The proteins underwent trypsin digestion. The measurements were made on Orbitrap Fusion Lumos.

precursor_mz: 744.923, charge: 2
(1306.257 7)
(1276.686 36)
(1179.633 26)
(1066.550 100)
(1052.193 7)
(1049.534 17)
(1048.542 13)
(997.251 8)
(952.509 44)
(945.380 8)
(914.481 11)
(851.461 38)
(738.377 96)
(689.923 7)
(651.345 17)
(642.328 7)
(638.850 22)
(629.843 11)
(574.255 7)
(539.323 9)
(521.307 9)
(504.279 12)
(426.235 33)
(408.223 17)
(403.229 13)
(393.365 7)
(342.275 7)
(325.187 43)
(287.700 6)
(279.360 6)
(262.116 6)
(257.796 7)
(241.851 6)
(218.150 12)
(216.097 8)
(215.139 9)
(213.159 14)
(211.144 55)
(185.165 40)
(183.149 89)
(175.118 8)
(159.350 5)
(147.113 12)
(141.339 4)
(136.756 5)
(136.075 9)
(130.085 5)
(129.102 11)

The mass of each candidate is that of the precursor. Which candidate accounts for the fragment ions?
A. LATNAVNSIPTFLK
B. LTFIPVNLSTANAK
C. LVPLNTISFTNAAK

C

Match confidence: 99%
Interpreted peaks: 1066.550 is y10; 738.377 is y7; 183.149 is int(PL-CO); 211.144 is int(PL); 952.509 is y9; 325.187 is int(PLN); 185.165 is a2; 851.461 is y8; 1276.686 is y12; 426.235 is y8++; 1179.633 is y11; 638.850 is y12++; 651.345 is y6; 1049.534 is y10-NH3; 213.159 is b2; 1048.542 is y10-H2O; 403.229 is y4; 147.113 is y1; 504.279 is y5; 218.150 is y2; 129.102 is y1-H2O; 629.843 is y12-H2O++; 215.139 is int(TI); 216.097 is int(NT); 130.085 is y1-NH3